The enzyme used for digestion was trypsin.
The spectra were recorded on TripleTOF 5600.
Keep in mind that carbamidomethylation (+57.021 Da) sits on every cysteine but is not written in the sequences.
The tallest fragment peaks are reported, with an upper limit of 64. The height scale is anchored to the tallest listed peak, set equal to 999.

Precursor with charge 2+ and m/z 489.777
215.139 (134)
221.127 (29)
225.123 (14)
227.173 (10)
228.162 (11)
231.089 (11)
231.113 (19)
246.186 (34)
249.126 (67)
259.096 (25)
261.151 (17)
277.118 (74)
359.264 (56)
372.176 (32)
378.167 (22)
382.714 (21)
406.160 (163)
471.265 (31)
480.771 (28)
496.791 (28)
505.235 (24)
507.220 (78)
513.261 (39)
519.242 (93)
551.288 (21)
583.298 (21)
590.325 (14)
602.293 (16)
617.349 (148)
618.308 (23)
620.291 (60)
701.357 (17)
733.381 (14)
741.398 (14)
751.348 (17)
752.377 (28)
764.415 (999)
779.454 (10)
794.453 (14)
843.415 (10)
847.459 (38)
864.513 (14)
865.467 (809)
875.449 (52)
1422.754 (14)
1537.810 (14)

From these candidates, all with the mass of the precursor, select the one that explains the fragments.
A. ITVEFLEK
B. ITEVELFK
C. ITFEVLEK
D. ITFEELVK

The answer is D. Match counts for b and y ions: 5 for A, 4 for B, 6 for C and 9 for D.

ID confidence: 0.99
Fragment annotation: 764.415 y6; 865.467 y7; 406.160 int(FEE); 617.349 y5; 215.139 b2; 519.242 int(FEEL); 277.118 int(FE); 249.126 int(TF); 620.291 b5; 359.264 y3; 847.459 y7-H2O; 246.186 y2; 372.176 int(EEL); 221.127 int(TF-CO); 480.771 parent-H2O(2+); 378.167 int(TFE); 382.714 y6(2+); 231.113 int(TF-H2O); 602.293 b5-H2O; 733.381 b6